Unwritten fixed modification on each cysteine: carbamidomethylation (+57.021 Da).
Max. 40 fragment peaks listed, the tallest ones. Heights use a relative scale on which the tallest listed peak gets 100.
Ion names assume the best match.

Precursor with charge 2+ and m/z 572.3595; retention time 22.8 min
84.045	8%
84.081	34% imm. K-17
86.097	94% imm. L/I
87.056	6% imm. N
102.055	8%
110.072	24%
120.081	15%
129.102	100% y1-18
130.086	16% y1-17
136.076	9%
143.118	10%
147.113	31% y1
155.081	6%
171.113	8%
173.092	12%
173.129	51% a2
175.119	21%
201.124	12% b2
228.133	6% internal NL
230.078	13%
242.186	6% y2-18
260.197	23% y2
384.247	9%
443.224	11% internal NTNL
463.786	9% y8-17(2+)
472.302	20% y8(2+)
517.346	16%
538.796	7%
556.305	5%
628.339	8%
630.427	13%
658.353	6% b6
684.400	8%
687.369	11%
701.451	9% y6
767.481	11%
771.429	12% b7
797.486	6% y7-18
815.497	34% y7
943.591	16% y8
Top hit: SLKNTNLILK, probability 0.99
Precursor mass error: +1.9 ppm; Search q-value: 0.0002; Organism: Anaerostipes caccae; Precursor neutral mass: 1142.704 Da

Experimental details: Species listed for the study: Anaerostipes caccae and Pseudoramibacter alactolyticus. Sample details: material: cells; time: mid-exponential phase. The protease here was trypsin. Fragmentation was carried out by HCD, with Q Exactive as the instrument.